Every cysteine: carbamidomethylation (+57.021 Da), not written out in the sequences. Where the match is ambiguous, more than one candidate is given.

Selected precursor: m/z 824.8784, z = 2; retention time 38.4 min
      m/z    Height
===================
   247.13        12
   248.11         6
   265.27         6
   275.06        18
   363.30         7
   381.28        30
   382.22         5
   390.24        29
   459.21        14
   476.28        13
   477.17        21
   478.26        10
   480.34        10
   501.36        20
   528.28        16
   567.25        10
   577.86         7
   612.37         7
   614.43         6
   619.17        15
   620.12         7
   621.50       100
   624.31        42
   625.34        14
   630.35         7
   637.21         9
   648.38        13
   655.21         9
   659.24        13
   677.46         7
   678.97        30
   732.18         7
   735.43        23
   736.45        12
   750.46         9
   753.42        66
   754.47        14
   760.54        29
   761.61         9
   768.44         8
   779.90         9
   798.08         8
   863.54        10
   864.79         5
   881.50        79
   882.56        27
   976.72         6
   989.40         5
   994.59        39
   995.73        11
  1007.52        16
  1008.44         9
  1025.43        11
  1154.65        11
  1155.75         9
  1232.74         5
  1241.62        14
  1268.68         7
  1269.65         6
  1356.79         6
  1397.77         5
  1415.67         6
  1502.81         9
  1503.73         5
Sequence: EYDSCIKEGSVFSK (99%)
Modifications: only the fixed ones | Chemical formula: C71H109N17O26S | Share of listed intensity explained: 77%
Fragment annotation: y11^2 = 621.50, y8 = 881.50, y7 = 753.42, y6 = 624.31, y9 = 994.59, y12^2 = 678.97, y3 = 381.28, y13^2 = 760.54, b3-H2O = 390.24, y8 iso1 = 882.56, y7-H2O = 735.43, b4-H2O = 477.17, b2-H2O = 275.06, b8-H2O = 1007.52, y7 iso1 = 754.47, y6 iso1 = 625.34, y11 = 1241.62, y7-H2O iso1 = 736.45, y10 = 1154.65, b8 = 1025.43, y9 iso1 = 995.73, y5 = 567.25, y8-H2O = 863.54, y4 = 480.34, y10 iso1 = 1155.75, b5 = 655.21, b5-H2O = 637.21, b13 or y13-NH3 = 1502.81, b6 = 768.44, b11 = 1268.68, y11-H2O^2 = 612.37, y10^2 = 577.86, y3-H2O = 363.30, b11 iso1 = 1269.65, y9-H2O = 976.72, b12 = 1415.67, a2 = 265.27, y12 = 1356.79, b12-H2O = 1397.77, y3 iso1 = 382.22

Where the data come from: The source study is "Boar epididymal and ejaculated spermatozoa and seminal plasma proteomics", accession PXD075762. The sample is from Sus scrofa domesticus. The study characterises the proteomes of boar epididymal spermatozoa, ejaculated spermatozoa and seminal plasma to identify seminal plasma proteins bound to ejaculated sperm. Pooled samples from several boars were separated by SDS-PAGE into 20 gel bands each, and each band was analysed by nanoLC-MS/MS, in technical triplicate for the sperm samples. Conditions of this sample: strain: Pietrain; material: ejaculated spermatozoa; health: mature fertile; fraction: gel band 18; extract: SDS extraction, SDS-PAGE in-gel tryptic digest. Enzyme: trypsin. Instrument: LTQ Orbitrap Velos; fragmentation: CID. Fragments were measured at unit resolution, so match them within 0.5 m/z.